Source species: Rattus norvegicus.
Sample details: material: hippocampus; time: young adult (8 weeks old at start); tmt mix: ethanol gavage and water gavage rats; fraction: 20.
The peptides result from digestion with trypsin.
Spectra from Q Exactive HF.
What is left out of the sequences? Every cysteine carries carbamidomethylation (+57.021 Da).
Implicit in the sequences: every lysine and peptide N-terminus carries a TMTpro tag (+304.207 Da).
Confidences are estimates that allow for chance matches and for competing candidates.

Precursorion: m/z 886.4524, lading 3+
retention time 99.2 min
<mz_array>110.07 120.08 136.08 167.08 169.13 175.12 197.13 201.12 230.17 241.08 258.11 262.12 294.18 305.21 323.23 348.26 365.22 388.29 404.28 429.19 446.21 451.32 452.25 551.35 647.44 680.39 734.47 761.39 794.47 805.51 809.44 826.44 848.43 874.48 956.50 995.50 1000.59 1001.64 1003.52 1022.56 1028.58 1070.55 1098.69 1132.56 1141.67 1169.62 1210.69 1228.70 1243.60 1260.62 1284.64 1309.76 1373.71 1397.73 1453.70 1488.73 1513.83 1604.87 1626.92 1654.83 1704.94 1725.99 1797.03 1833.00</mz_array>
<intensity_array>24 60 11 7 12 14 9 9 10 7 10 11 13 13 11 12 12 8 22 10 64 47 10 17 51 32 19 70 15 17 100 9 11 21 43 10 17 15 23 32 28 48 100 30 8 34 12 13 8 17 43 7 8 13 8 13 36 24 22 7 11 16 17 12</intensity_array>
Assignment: VFEEFNVDLQEELPSLW[+15.9949]SR
Confidence: 0.60
Competing matches: VFEEFNVDLQEELP[+15.9949]SLWSR - 0.10; something unlisted - 0.30
Same sequence; the site is what is uncertain.
Peak annotations for the first candidate: {"175.12": "y1 +R", "761.39": "y6", "874.48": "y7 +L", "1003.52": "y8 +E", "1132.56": "y9 +E", "1260.62": "y10 +Q", "1373.71": "y11 +L", "1488.73": "y12 +D", "404.28": "b1 +V", "551.35": "b2 +F", "680.39": "b3 +E", "809.44": "b4 +E", "956.50": "b5 +F", "1070.55": "b6 +N", "1169.62": "b7 +V", "1284.64": "b8 +D", "1397.73": "b9 +L", "1654.83": "b11 +QE", "446.21": "y3-H2O", "1243.60": "y10-NH3", "201.12": "internal SL", "258.11": "internal QE", "262.12": "internal FN", "120.08": "immonium F", "305.21": "tag ion"}